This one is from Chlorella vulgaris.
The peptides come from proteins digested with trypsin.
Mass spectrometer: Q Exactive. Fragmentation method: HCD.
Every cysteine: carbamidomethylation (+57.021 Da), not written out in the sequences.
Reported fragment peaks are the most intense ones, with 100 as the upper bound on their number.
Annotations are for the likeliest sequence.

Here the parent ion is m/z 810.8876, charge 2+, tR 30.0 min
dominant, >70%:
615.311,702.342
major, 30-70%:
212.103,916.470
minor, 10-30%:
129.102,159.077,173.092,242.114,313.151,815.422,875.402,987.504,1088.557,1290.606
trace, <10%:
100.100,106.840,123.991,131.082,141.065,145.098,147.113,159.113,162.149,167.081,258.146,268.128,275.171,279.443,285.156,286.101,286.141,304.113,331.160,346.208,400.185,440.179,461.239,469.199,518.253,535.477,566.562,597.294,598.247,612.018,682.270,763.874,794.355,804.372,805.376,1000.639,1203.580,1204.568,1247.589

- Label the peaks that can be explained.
  y1 +K 147.113
y2 +Q 275.171
y4 +GE 461.239
y5 +G 518.253
y6 +P 615.311
y7 +S 702.342
y8 +I 815.422
y9 +T 916.470
y10 +A 987.504
y11 +T 1088.557
y12 +D 1203.580
y13 +S 1290.606
b2 +AS 159.077
b4 +AT 331.160
y1-H2O 129.102
y2-NH3 258.146
y6-H2O 597.294
b2-H2O 141.065
b3-H2O 212.103
b4-H2O 313.151
b5-H2O 400.185
a2 131.082
int(AT-CO) 145.098
int(AT) 173.092
int(SPG) 242.114
int(TSD-H2O) 286.101
int(TSD) 304.113
int(PGGEQ) 469.199

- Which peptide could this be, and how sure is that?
    ASATSDTATISPGGEQK	near certain